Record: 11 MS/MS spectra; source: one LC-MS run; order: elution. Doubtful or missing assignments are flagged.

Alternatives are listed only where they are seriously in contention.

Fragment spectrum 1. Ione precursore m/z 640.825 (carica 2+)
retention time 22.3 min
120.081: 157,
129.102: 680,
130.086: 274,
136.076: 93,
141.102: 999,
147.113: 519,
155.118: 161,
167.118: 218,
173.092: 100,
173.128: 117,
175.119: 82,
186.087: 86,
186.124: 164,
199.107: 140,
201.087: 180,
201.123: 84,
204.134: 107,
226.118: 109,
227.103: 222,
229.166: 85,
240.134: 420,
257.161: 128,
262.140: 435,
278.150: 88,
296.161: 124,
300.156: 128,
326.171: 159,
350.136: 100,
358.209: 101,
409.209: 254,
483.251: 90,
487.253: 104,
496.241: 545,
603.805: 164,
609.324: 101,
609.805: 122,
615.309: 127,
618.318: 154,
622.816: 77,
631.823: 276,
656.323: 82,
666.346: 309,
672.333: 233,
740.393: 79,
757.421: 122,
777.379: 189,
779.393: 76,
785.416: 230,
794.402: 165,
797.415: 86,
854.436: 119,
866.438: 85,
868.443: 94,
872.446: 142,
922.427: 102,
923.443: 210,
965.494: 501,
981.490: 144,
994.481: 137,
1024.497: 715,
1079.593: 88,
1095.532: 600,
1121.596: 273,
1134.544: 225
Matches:
#1 K(+57.02)ATEQGISFDK (moderate)
#2 (+57.02)-KATEQGISFDK (very weak)
The peaks do not settle the modification site.
What each peak is under the best match:
120.081: 157 (immonium F),
129.102: 680 (y1-H2O+),
130.086: 274 (y1-NH3+),
136.076: 93 (?),
141.102: 999 (?),
147.113: 519 (y1+),
155.118: 161 (?),
167.118: 218 (?),
173.092: 100 (internal-AT),
173.128: 117 (internal-IS-CO),
175.119: 82 (?),
186.087: 86 (internal-QG),
186.124: 164 (?),
199.107: 140 (?),
201.087: 180 (?),
201.123: 84 (internal-IS),
204.134: 107 (?),
226.118: 109 (?),
227.103: 222 (?),
229.166: 85 (a2+),
240.134: 420 (b2-NH3+),
257.161: 128 (b2+),
262.140: 435 (y2+),
278.150: 88 (?),
296.161: 124 (y5-H2O++),
300.156: 128 (?),
326.171: 159 (?),
350.136: 100 (internal-SFD),
358.209: 101 (b3+),
409.209: 254 (y3+),
483.251: 90 (?),
487.253: 104 (b4+),
496.241: 545 (y4+),
603.805: 164 (?),
609.324: 101 (y5+),
609.805: 122 (?),
615.309: 127 (b5+),
618.318: 154 (?),
622.816: 77 (?),
631.823: 276 (precursor-H2O++),
656.323: 82 (?),
666.346: 309 (y6+),
672.333: 233 (b6+),
740.393: 79 (?),
757.421: 122 (a7+),
777.379: 189 (y7-NH3+),
779.393: 76 (?),
785.416: 230 (b7+),
794.402: 165 (y7+),
797.415: 86 (?),
854.436: 119 (b8-H2O+),
866.438: 85 (?),
868.443: 94 (?),
872.446: 142 (b8+),
922.427: 102 (?),
923.443: 210 (y8+),
965.494: 501 (?),
981.490: 144 (?),
994.481: 137 (?),
1024.497: 715 (y9+),
1079.593: 88 (?),
1095.532: 600 (y10+),
1121.596: 273 (?),
1134.544: 225 (b10+)

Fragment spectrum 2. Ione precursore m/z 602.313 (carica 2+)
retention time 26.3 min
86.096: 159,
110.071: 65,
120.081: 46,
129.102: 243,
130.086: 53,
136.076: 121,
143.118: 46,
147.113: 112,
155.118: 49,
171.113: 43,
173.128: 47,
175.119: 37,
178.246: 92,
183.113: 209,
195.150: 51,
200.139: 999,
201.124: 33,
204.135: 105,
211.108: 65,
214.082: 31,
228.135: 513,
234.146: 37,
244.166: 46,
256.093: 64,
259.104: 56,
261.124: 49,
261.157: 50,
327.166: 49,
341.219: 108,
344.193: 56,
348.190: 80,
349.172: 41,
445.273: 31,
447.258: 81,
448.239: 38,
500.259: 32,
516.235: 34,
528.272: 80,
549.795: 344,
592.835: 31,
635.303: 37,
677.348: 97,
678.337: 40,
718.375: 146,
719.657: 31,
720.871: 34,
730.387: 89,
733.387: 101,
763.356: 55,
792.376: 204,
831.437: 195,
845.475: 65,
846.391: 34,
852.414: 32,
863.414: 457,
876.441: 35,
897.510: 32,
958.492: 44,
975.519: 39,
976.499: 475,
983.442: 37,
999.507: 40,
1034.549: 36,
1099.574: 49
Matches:
#1 NIIAN(+0.98)TEVSNK (strong)
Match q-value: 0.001
What each peak is:
86.096: 159 (immonium L/I),
110.071: 65 (?),
120.081: 46 (?),
129.102: 243 (y1-H2O+),
130.086: 53 (y1-NH3+),
136.076: 121 (?),
143.118: 46 (?),
147.113: 112 (y1+),
155.118: 49 (?),
171.113: 43 (?),
173.128: 47 (?),
175.119: 37 (?),
178.246: 92 (?),
183.113: 209 (?),
195.150: 51 (?),
200.139: 999 (a2+),
201.124: 33 (?),
204.135: 105 (?),
211.108: 65 (b2-NH3+),
214.082: 31 (?),
228.135: 513 (b2+),
234.146: 37 (?),
244.166: 46 (?),
256.093: 64 (?),
259.104: 56 (?),
261.124: 49 (?),
261.157: 50 (y2+),
327.166: 49 (?),
341.219: 108 (b3+),
344.193: 56 (?),
348.190: 80 (y3+),
349.172: 41 (?),
445.273: 31 (?),
447.258: 81 (y4+),
448.239: 38 (?),
500.259: 32 (?),
516.235: 34 (?),
528.272: 80 (?),
549.795: 344 (?),
592.835: 31 (?),
635.303: 37 (?),
677.348: 97 (y6+),
678.337: 40 (?),
718.375: 146 (?),
719.657: 31 (?),
720.871: 34 (?),
730.387: 89 (?),
733.387: 101 (?),
763.356: 55 (?),
792.376: 204 (y7+),
831.437: 195 (?),
845.475: 65 (?),
846.391: 34 (y8-NH3+),
852.414: 32 (?),
863.414: 457 (y8+),
876.441: 35 (?),
897.510: 32 (?),
958.492: 44 (y9-H2O+),
975.519: 39 (?),
976.499: 475 (y9+),
983.442: 37 (?),
999.507: 40 (?),
1034.549: 36 (?),
1099.574: 49 (?)

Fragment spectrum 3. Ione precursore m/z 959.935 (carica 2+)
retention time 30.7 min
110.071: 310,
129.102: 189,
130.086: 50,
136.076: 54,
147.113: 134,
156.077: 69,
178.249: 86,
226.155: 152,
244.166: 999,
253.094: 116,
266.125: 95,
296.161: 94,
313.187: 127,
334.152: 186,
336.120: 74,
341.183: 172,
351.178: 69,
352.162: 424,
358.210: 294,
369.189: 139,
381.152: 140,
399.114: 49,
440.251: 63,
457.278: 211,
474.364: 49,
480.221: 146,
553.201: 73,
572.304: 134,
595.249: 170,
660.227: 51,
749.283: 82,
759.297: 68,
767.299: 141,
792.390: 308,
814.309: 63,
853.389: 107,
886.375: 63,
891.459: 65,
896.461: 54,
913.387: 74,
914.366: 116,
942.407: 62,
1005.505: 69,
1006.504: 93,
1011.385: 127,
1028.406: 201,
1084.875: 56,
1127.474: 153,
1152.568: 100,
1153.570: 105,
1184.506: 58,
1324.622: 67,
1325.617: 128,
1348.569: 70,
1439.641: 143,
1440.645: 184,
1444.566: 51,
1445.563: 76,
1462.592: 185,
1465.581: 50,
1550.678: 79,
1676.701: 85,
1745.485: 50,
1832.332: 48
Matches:
#1 VN(+0.98)HQDGDFNVGYDVNPK (moderate)
#2 VNHQ(+0.98)DGDFNVGYDVNPK (very weak)
The peaks do not settle the modification site.
What each peak is under the best match:
110.071: 310 (immonium H),
129.102: 189 (y1-H2O+),
130.086: 50 (y1-NH3+),
136.076: 54 (immonium Y),
147.113: 134 (y1+),
156.077: 69 (?),
178.249: 86 (?),
226.155: 152 (y2-H2O+),
244.166: 999 (y2+),
253.094: 116 (internal-N(+0.98)H),
266.125: 95 (internal-HQ),
296.161: 94 (?),
313.187: 127 (?),
334.152: 186 (b3-H2O+),
336.120: 74 (internal-GYD),
341.183: 172 (y3-NH3+),
351.178: 69 (?),
352.162: 424 (b3+),
358.210: 294 (y3+),
369.189: 139 (?),
381.152: 140 (internal-N(+0.98)HQ),
399.114: 49 (?),
440.251: 63 (y4-NH3+),
457.278: 211 (y4+),
474.364: 49 (?),
480.221: 146 (b4+),
553.201: 73 (?),
572.304: 134 (y5+),
595.249: 170 (b5+),
660.227: 51 (?),
749.283: 82 (b7-H2O+),
759.297: 68 (?),
767.299: 141 (b7+),
792.390: 308 (y7+),
814.309: 63 (?),
853.389: 107 (?),
886.375: 63 (a8+),
891.459: 65 (y8+),
896.461: 54 (?),
913.387: 74 (?),
914.366: 116 (b8+),
942.407: 62 (?),
1005.505: 69 (y9+),
1006.504: 93 (?),
1011.385: 127 (b9-NH3+),
1028.406: 201 (b9+),
1084.875: 56 (?),
1127.474: 153 (b10+),
1152.568: 100 (y10+),
1153.570: 105 (y10+ isotope),
1184.506: 58 (b11+),
1324.622: 67 (y12+),
1325.617: 128 (?),
1348.569: 70 (?),
1439.641: 143 (y13+),
1440.645: 184 (y13+ isotope),
1444.566: 51 (?),
1445.563: 76 (b13-NH3+),
1462.592: 185 (b13+),
1465.581: 50 (?),
1550.678: 79 (y14-NH3+),
1676.701: 85 (?),
1745.485: 50 (?),
1832.332: 48 (?)

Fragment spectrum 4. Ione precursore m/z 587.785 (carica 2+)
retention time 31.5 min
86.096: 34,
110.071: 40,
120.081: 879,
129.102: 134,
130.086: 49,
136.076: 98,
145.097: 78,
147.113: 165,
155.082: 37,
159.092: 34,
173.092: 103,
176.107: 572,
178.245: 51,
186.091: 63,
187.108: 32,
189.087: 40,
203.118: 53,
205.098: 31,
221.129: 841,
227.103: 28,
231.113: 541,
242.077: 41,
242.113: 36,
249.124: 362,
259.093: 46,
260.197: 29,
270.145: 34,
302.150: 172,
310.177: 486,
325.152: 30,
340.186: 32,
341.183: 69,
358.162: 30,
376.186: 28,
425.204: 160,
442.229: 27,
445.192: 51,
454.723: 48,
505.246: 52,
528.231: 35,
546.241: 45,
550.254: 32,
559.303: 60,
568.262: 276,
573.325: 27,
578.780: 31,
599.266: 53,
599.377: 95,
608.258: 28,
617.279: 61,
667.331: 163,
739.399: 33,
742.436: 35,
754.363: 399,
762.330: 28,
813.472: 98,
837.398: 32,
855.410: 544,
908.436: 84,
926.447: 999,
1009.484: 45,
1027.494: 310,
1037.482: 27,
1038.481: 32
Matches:
#1 FTATSVE(+14.02)DYK (strong)
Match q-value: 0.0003
What each peak is:
86.096: 34 (?),
110.071: 40 (?),
120.081: 879 (immonium F),
129.102: 134 (y1-H2O+),
130.086: 49 (y1-NH3+),
136.076: 98 (immonium Y),
145.097: 78 (internal-TA-CO),
147.113: 165 (y1+),
155.082: 37 (internal-TA-H2O),
159.092: 34 (?),
173.092: 103 (internal-TA),
176.107: 572 (?),
178.245: 51 (?),
186.091: 63 (?),
187.108: 32 (internal-SV),
189.087: 40 (internal-TS),
203.118: 53 (?),
205.098: 31 (?),
221.129: 841 (a2+),
227.103: 28 (?),
231.113: 541 (b2-H2O+),
242.077: 41 (?),
242.113: 36 (?),
249.124: 362 (b2+),
259.093: 46 (internal-E(+14.02)D),
260.197: 29 (?),
270.145: 34 (?),
302.150: 172 (b3-H2O+),
310.177: 486 (y2+),
325.152: 30 (?),
340.186: 32 (?),
341.183: 69 (?),
358.162: 30 (internal-VE(+14.02)D),
376.186: 28 (?),
425.204: 160 (y3+),
442.229: 27 (?),
445.192: 51 (internal-SVE(+14.02)D),
454.723: 48 (y8-H2O++),
505.246: 52 (y9-H2O++),
528.231: 35 (?),
546.241: 45 (?),
550.254: 32 (y4-H2O+),
559.303: 60 (?),
568.262: 276 (y4+),
573.325: 27 (?),
578.780: 31 (precursor-H2O++),
599.266: 53 (?),
599.377: 95 (?),
608.258: 28 (?),
617.279: 61 (?),
667.331: 163 (y5+),
739.399: 33 (?),
742.436: 35 (?),
754.363: 399 (y6+),
762.330: 28 (?),
813.472: 98 (?),
837.398: 32 (y7-H2O+),
855.410: 544 (y7+),
908.436: 84 (y8-H2O+),
926.447: 999 (y8+),
1009.484: 45 (y9-H2O+),
1027.494: 310 (y9+),
1037.482: 27 (?),
1038.481: 32 (?)

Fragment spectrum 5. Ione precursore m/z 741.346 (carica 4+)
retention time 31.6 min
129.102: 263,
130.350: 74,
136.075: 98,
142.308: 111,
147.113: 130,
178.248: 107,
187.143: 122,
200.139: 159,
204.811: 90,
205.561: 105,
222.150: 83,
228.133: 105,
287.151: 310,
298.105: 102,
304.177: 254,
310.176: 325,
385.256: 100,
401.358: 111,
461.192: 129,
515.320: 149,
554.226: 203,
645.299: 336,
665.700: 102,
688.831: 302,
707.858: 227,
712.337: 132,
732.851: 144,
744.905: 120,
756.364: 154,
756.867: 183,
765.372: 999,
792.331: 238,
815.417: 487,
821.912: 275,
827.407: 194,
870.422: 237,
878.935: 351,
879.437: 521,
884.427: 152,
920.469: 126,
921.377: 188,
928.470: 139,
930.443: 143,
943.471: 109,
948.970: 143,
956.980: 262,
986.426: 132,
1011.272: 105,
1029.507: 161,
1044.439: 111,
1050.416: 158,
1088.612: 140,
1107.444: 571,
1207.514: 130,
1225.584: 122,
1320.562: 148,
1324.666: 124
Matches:
#1 FRPEDM(+15.99)EEGVNIN(+0.98)GNTIVDHRPDYK (very strong)
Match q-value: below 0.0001
What each peak is:
129.102: 263 (y1-H2O+),
130.350: 74 (?),
136.075: 98 (immonium Y),
142.308: 111 (?),
147.113: 130 (y1+),
178.248: 107 (?),
187.143: 122 (?),
200.139: 159 (internal-NI-CO),
204.811: 90 (?),
205.561: 105 (?),
222.150: 83 (?),
228.133: 105 (internal-NI),
287.151: 310 (b2-NH3+),
298.105: 102 (?),
304.177: 254 (b2+),
310.176: 325 (y2+),
385.256: 100 (?),
401.358: 111 (?),
461.192: 129 (b7++),
515.320: 149 (?),
554.226: 203 (b9++),
645.299: 336 (b5+),
665.700: 102 (?),
688.831: 302 (?),
707.858: 227 (y12++),
712.337: 132 (?),
732.851: 144 (?),
744.905: 120 (?),
756.364: 154 (y13-H2O++),
756.867: 183 (y13-H2O++ isotope),
765.372: 999 (y13++),
792.331: 238 (b6+),
815.417: 487 (y6+),
821.912: 275 (y14++),
827.407: 194 (?),
870.422: 237 (y15-NH3++),
878.935: 351 (y15++),
879.437: 521 (y15++ isotope),
884.427: 152 (?),
920.469: 126 (?),
921.377: 188 (b7+),
928.470: 139 (y16++),
930.443: 143 (y7+),
943.471: 109 (?),
948.970: 143 (?),
956.980: 262 (y17++),
986.426: 132 (b8-CH4SO+),
1011.272: 105 (?),
1029.507: 161 (y8+),
1044.439: 111 (?),
1050.416: 158 (b8+),
1088.612: 140 (?),
1107.444: 571 (b9+),
1207.514: 130 (?),
1225.584: 122 (?),
1320.562: 148 (b11+),
1324.666: 124 (?)

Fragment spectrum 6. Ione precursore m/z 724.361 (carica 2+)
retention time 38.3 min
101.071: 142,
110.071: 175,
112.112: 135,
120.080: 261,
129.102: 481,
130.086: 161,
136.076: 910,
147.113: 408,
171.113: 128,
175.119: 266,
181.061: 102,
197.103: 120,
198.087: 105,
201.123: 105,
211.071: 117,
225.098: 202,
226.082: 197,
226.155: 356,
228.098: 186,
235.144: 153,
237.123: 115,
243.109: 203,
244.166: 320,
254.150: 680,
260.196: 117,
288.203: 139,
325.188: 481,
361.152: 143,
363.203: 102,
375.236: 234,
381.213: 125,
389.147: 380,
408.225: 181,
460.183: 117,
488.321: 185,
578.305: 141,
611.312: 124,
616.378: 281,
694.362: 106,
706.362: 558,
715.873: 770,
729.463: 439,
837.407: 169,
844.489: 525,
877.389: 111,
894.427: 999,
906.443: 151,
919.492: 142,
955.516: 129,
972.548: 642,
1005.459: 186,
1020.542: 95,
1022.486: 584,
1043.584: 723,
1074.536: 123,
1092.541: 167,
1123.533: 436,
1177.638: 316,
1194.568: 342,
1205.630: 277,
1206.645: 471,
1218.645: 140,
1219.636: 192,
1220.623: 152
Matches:
#1 (+26.02)-INATQGMGAFNAAR (moderate)
What each peak is:
101.071: 142 (immonium Q),
110.071: 175 (?),
112.112: 135 (a1+),
120.080: 261 (immonium F),
129.102: 481 (?),
130.086: 161 (?),
136.076: 910 (?),
147.113: 408 (?),
171.113: 128 (?),
175.119: 266 (y1+),
181.061: 102 (?),
197.103: 120 (?),
198.087: 105 (?),
201.123: 105 (?),
211.071: 117 (?),
225.098: 202 (?),
226.082: 197 (?),
226.155: 356 (a2+),
228.098: 186 (?),
235.144: 153 (?),
237.123: 115 (b2-NH3+),
243.109: 203 (?),
244.166: 320 (?),
254.150: 680 (b2+),
260.196: 117 (?),
288.203: 139 (?),
325.188: 481 (b3+),
361.152: 143 (?),
363.203: 102 (?),
375.236: 234 (?),
381.213: 125 (?),
389.147: 380 (?),
408.225: 181 (b4-H2O+),
460.183: 117 (?),
488.321: 185 (?),
578.305: 141 (y5+),
611.312: 124 (b6+),
616.378: 281 (?),
694.362: 106 (?),
706.362: 558 (y7+),
715.873: 770 (?),
729.463: 439 (?),
837.407: 169 (y8+),
844.489: 525 (?),
877.389: 111 (?),
894.427: 999 (y9+),
906.443: 151 (?),
919.492: 142 (?),
955.516: 129 (?),
972.548: 642 (?),
1005.459: 186 (y10-NH3+),
1020.542: 95 (?),
1022.486: 584 (y10+),
1043.584: 723 (?),
1074.536: 123 (?),
1092.541: 167 (?),
1123.533: 436 (y11+),
1177.638: 316 (?),
1194.568: 342 (y12+),
1205.630: 277 (?),
1206.645: 471 (?),
1218.645: 140 (?),
1219.636: 192 (?),
1220.623: 152 (?)

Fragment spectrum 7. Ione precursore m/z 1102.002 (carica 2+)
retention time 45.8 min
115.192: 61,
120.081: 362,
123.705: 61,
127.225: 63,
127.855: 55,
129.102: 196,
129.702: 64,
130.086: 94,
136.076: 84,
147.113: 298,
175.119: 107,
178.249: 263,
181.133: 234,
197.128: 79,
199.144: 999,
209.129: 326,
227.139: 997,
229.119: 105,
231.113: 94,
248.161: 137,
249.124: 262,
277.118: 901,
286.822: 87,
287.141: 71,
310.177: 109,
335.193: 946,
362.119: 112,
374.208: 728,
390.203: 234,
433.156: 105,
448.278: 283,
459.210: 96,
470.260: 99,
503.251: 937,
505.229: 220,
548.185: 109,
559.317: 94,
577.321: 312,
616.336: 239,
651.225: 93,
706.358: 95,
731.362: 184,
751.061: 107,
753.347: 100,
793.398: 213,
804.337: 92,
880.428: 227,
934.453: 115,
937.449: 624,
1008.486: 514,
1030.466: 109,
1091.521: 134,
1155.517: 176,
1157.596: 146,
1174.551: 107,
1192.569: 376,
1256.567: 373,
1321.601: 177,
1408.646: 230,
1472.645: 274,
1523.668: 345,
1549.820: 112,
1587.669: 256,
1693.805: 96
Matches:
#1 (+42.01)-AIFEIDSETM(+15.99)AGSSEEISTK (strong)
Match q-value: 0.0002
What each peak is:
115.192: 61 (?),
120.081: 362 (immonium F),
123.705: 61 (?),
127.225: 63 (?),
127.855: 55 (?),
129.102: 196 (y1-H2O+),
129.702: 64 (?),
130.086: 94 (y1-NH3+),
136.076: 84 (?),
147.113: 298 (y1+),
175.119: 107 (?),
178.249: 263 (?),
181.133: 234 (?),
197.128: 79 (?),
199.144: 999 (a2+),
209.129: 326 (b2-H2O+),
227.139: 997 (b2+),
229.119: 105 (internal-ID),
231.113: 94 (?),
248.161: 137 (y2+),
249.124: 262 (internal-FE-CO),
277.118: 901 (internal-FE),
286.822: 87 (?),
287.141: 71 (?),
310.177: 109 (?),
335.193: 946 (y3+),
362.119: 112 (?),
374.208: 728 (b3+),
390.203: 234 (internal-IFE),
433.156: 105 (internal-DSET),
448.278: 283 (y4+),
459.210: 96 (internal-SEEI),
470.260: 99 (?),
503.251: 937 (b4+),
505.229: 220 (internal-FEID),
548.185: 109 (?),
559.317: 94 (?),
577.321: 312 (y5+),
616.336: 239 (b5+),
651.225: 93 (?),
706.358: 95 (y6+),
731.362: 184 (b6+),
751.061: 107 (?),
753.347: 100 (?),
793.398: 213 (y7+),
804.337: 92 (?),
880.428: 227 (y8+),
934.453: 115 (?),
937.449: 624 (y9+),
1008.486: 514 (y10+),
1030.466: 109 (b9-H2O+),
1091.521: 134 (y11-CH4SO+),
1155.517: 176 (y11+),
1157.596: 146 (?),
1174.551: 107 (?),
1192.569: 376 (y12-CH4SO+),
1256.567: 373 (y12+),
1321.601: 177 (?),
1408.646: 230 (y14-CH4SO+),
1472.645: 274 (y14+),
1523.668: 345 (y15-CH4SO+),
1549.820: 112 (?),
1587.669: 256 (y15+),
1693.805: 96 (?)

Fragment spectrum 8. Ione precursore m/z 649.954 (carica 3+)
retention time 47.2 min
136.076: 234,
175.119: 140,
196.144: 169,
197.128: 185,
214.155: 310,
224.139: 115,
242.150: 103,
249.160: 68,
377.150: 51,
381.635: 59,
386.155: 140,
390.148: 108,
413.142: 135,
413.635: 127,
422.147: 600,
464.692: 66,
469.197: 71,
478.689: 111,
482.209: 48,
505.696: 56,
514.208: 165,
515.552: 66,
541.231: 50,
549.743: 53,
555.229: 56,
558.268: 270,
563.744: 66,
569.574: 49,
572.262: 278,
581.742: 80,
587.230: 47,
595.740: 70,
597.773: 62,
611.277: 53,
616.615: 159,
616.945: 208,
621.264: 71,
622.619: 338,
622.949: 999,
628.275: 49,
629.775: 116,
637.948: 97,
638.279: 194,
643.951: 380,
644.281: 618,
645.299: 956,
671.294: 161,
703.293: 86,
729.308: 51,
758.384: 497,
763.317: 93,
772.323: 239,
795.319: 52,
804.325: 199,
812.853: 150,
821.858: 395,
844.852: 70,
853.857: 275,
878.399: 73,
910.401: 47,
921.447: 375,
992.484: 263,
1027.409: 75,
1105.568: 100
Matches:
#1 QLVSDM(+15.99)DLAYLSGYYR plus a calcium ion in place of two protons (+37.947 Da), site not determined (strong)
What each peak is:
136.076: 234 (immonium Y),
175.119: 140 (y1+),
196.144: 169 (?),
197.128: 185 (?),
214.155: 310 (a2+),
224.139: 115 (b2-H2O+),
242.150: 103 (b2+),
249.160: 68 (?),
377.150: 51 (?),
381.635: 59 (?),
386.155: 140 (?),
390.148: 108 (?),
413.142: 135 (?),
413.635: 127 (?),
422.147: 600 (?),
464.692: 66 (?),
469.197: 71 (?),
478.689: 111 (?),
482.209: 48 (?),
505.696: 56 (?),
514.208: 165 (?),
515.552: 66 (?),
541.231: 50 (?),
549.743: 53 (?),
555.229: 56 (?),
558.268: 270 (y4+),
563.744: 66 (?),
569.574: 49 (y14+++),
572.262: 278 (?),
581.742: 80 (?),
587.230: 47 (?),
595.740: 70 (?),
597.773: 62 (?),
611.277: 53 (?),
616.615: 159 (?),
616.945: 208 (?),
621.264: 71 (y10-NH3++),
622.619: 338 (?),
622.949: 999 (?),
628.275: 49 (y5-NH3+),
629.775: 116 (y10++),
637.948: 97 (?),
638.279: 194 (?),
643.951: 380 (precursor-H2O+++),
644.281: 618 (precursor-NH3+++),
645.299: 956 (y5+),
671.294: 161 (y11-CH4SO++),
703.293: 86 (y11++),
729.308: 51 (?),
758.384: 497 (y6+),
763.317: 93 (?),
772.323: 239 (y13-CH4SO++),
795.319: 52 (y13-H2O++),
804.325: 199 (y13++),
812.853: 150 (?),
821.858: 395 (y14-CH4SO++),
844.852: 70 (y14-H2O++),
853.857: 275 (y14++),
878.399: 73 (y15-CH4SO++),
910.401: 47 (y15++),
921.447: 375 (y7+),
992.484: 263 (y8+),
1027.409: 75 (b9+),
1105.568: 100 (y9+)

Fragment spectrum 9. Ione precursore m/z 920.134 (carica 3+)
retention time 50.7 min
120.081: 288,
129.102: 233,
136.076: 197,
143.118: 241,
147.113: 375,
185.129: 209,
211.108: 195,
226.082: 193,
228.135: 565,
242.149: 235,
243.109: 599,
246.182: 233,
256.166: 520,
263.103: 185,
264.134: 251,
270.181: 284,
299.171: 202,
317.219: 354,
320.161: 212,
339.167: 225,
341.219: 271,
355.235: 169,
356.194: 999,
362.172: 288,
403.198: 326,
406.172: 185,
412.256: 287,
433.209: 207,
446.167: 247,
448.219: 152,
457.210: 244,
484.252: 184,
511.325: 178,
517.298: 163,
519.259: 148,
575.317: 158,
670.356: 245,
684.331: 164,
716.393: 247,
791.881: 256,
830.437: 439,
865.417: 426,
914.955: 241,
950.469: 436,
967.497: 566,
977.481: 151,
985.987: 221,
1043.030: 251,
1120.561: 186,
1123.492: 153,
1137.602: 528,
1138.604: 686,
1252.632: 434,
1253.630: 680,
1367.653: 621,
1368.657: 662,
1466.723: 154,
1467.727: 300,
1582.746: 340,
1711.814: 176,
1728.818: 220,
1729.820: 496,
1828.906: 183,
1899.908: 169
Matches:
#1 INQYGVLAAVFDVDN(+0.98)GIHNAQAEAVK selected as M+1 (strong)
What each peak is:
120.081: 288 (immonium F),
129.102: 233 (y1-H2O+),
136.076: 197 (immonium Y),
143.118: 241 (?),
147.113: 375 (y1+),
185.129: 209 (internal-LA),
211.108: 195 (b2-NH3+),
226.082: 193 (?),
228.135: 565 (b2+),
242.149: 235 (internal-AAV),
243.109: 599 (internal-NQ),
246.182: 233 (y2+),
256.166: 520 (internal-LAA),
263.103: 185 (internal-FD),
264.134: 251 (?),
270.181: 284 (internal-GVL),
299.171: 202 (?),
317.219: 354 (y3+),
320.161: 212 (internal-YGV),
339.167: 225 (b3-NH3+),
341.219: 271 (internal-GVLA),
355.235: 169 (internal-VLAA),
356.194: 999 (b3+),
362.172: 288 (internal-VFD),
403.198: 326 (?),
406.172: 185 (internal-NQY),
412.256: 287 (?),
433.209: 207 (internal-AVFD),
446.167: 247 (?),
448.219: 152 (internal-QYGV),
457.210: 244 (?),
484.252: 184 (y9++),
511.325: 178 (?),
517.298: 163 (y5+),
519.259: 148 (b4+),
575.317: 158 (?),
670.356: 245 (?),
684.331: 164 (y13++),
716.393: 247 (y7+),
791.881: 256 (?),
830.437: 439 (y8+),
865.417: 426 (?),
914.955: 241 (?),
950.469: 436 (y9-NH3+),
967.497: 566 (y9+),
977.481: 151 (?),
985.987: 221 (?),
1043.030: 251 (?),
1120.561: 186 (?),
1123.492: 153 (?),
1137.602: 528 (y11+),
1138.604: 686 (y11+ isotope),
1252.632: 434 (y12+),
1253.630: 680 (y12+ isotope),
1367.653: 621 (y13+),
1368.657: 662 (y13+ isotope),
1466.723: 154 (y14+),
1467.727: 300 (y14+ isotope),
1582.746: 340 (?),
1711.814: 176 (?),
1728.818: 220 (y16+),
1729.820: 496 (y16+ isotope),
1828.906: 183 (?),
1899.908: 169 (?)

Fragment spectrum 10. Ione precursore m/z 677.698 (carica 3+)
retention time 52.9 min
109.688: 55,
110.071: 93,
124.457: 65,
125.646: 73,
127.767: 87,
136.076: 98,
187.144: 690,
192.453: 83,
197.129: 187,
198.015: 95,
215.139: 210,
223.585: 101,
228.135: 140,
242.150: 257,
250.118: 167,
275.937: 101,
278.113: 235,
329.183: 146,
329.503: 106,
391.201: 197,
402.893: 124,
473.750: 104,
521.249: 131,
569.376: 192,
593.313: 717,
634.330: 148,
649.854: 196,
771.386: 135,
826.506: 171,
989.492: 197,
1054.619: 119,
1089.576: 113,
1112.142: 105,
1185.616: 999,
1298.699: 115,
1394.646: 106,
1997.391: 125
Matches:
#1 TLNYLQIPVFAHLAW(+31.99)GR (strong)
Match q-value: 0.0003
What each peak is:
109.688: 55 (?),
110.071: 93 (immonium H),
124.457: 65 (?),
125.646: 73 (?),
127.767: 87 (?),
136.076: 98 (immonium Y),
187.144: 690 (a2+),
192.453: 83 (?),
197.129: 187 (b2-H2O+),
198.015: 95 (?),
215.139: 210 (b2+),
223.585: 101 (?),
228.135: 140 (internal-LN),
242.150: 257 (internal-LQ),
250.118: 167 (internal-NY-CO),
275.937: 101 (?),
278.113: 235 (internal-NY),
329.183: 146 (b3+),
329.503: 106 (?),
391.201: 197 (?),
402.893: 124 (?),
473.750: 104 (?),
521.249: 131 (y4+),
569.376: 192 (?),
593.313: 717 (y10++),
634.330: 148 (y5+),
649.854: 196 (y11++),
771.386: 135 (y6+),
826.506: 171 (?),
989.492: 197 (y8+),
1054.619: 119 (?),
1089.576: 113 (?),
1112.142: 105 (?),
1185.616: 999 (y10+),
1298.699: 115 (y11+),
1394.646: 106 (?),
1997.391: 125 (?)

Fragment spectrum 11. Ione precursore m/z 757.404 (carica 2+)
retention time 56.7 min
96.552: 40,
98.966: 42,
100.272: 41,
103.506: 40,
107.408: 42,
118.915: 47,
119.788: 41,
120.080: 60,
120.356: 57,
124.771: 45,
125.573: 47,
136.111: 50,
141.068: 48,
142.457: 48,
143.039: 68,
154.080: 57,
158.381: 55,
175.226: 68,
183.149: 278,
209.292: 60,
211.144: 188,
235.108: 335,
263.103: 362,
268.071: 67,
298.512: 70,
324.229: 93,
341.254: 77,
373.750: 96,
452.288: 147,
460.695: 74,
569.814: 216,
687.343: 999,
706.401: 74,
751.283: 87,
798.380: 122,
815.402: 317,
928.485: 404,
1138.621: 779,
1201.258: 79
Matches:
#1 DFLPILQPAAESGR (strong)
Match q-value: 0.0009
What each peak is:
96.552: 40 (?),
98.966: 42 (?),
100.272: 41 (?),
103.506: 40 (?),
107.408: 42 (?),
118.915: 47 (?),
119.788: 41 (?),
120.080: 60 (immonium F),
120.356: 57 (?),
124.771: 45 (?),
125.573: 47 (?),
136.111: 50 (?),
141.068: 48 (?),
142.457: 48 (?),
143.039: 68 (?),
154.080: 57 (?),
158.381: 55 (?),
175.226: 68 (?),
183.149: 278 (internal-LP-CO),
209.292: 60 (?),
211.144: 188 (internal-LP),
235.108: 335 (a2+),
263.103: 362 (b2+),
268.071: 67 (?),
298.512: 70 (?),
324.229: 93 (internal-LPI),
341.254: 77 (?),
373.750: 96 (?),
452.288: 147 (internal-PILQ),
460.695: 74 (?),
569.814: 216 (y11++),
687.343: 999 (y7+),
706.401: 74 (?),
751.283: 87 (?),
798.380: 122 (y8-NH3+),
815.402: 317 (y8+),
928.485: 404 (y9+),
1138.621: 779 (y11+),
1201.258: 79 (?)

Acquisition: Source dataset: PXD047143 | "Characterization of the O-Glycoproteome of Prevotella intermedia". In terms of species, the sample is from Prevotella intermedia ATCC 25611 = DSM 20706. Conditions of this sample: strain: ATCC 25611. The enzyme used for digestion was trypsin. Run on Orbitrap Fusion Lumos.